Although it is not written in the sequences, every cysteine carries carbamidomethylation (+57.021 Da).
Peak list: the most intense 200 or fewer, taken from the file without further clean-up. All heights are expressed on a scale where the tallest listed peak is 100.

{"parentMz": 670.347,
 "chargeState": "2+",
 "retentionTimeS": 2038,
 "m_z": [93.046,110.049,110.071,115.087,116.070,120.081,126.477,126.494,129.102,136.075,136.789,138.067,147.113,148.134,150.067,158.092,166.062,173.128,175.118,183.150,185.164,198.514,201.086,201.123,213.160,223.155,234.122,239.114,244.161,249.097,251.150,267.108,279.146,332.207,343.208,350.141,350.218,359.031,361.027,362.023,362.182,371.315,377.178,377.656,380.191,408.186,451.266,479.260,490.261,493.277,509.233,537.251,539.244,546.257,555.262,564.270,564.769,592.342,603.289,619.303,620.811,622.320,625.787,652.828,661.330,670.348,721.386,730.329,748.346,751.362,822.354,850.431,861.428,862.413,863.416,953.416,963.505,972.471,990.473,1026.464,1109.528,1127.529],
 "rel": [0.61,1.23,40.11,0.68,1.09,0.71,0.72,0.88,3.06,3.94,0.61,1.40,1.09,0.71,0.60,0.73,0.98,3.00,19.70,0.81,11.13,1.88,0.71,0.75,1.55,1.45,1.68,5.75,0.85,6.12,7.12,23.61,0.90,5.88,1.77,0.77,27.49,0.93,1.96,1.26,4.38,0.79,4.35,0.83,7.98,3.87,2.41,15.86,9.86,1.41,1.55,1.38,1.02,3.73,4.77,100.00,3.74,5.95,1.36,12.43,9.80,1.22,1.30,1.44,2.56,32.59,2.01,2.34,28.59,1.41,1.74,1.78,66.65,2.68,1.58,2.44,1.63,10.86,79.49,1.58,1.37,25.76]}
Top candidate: VHLEIEESRDL (confidence 0.75)
Neutral mass: 1338.679 Da
Explained peaks:
| m/z | ion |
|---|---|
| 490.261 | y4 |
| 619.303 | y5 |
| 748.346 | y6 |
| 861.428 | y7 |
| 990.473 | y8 |
| 620.811 | y10^2 |
| 350.218 | b3 |
| 479.260 | b4 |
| 592.342 | b5 |
| 721.386 | b6 |
| 850.431 | b7 |
| 730.329 | y6-18 |
| 332.207 | b3-18 |
| 451.266 | a4 |
| 670.348 | precursor^2 |
| 223.155 | internal-HL-28 |
| 251.150 | internal-HL |
| 362.182 | internal-HLE-18 |
| 380.191 | internal-HLE |
| 493.277 | internal-HLEI |
| 110.071 | imm. H |

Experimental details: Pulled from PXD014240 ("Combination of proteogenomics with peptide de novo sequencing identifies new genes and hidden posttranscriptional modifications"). The specimen is from Sordaria macrospora. Sample conditions: strain: R19027 (wild type); genotype: wild type; genome: PRJNA391581; material: mycelium; time: 7 days; medium: BMM liquid medium; method: trypsin digestion, pH 8. Cleavage enzyme: trypsin.